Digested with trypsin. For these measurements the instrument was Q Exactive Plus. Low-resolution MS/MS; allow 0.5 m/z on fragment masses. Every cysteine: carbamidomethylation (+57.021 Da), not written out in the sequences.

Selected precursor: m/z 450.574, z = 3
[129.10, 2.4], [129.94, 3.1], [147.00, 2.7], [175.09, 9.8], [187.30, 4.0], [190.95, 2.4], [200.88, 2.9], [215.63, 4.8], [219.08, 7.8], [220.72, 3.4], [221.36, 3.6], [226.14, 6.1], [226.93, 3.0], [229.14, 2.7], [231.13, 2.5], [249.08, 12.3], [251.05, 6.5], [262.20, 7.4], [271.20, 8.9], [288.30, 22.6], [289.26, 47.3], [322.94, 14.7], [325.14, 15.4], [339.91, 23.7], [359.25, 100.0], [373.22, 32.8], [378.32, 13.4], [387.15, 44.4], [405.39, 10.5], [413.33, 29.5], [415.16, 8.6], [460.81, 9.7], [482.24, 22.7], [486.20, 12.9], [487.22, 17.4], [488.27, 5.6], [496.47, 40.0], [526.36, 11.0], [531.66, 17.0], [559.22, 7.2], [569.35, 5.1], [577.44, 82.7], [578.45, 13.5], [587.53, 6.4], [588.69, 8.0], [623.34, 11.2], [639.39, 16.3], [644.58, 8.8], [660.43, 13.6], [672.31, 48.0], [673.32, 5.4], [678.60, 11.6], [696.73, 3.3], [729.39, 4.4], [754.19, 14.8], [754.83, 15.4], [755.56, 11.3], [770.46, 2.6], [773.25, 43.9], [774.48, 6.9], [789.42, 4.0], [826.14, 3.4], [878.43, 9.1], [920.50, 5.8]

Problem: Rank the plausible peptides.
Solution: GEKEDITFAALR
How sure: 99%

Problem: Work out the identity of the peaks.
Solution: y1 = 175.09; b2 = 187.30; y2-NH3 or b5-H2O^2 = 271.20; y2 = 288.30; y5^2 = 289.26; y6^2 = 339.91; y3 = 359.25; b7-H2O^2 = 378.32; b7^2 = 387.15; y4-NH3 = 413.33; b8^2 = 460.81; b9^2 = 496.47; b10^2 = 531.66; b5 = 559.22; y5 = 577.44; y5+i = 578.45; b11^2 = 588.69; b6 = 672.31; b6+i = 673.32; y6 = 678.60; b7 = 773.25; b8 = 920.50

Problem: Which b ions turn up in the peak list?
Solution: b2, b5, b6, b7, b8, b9, b10 and b11.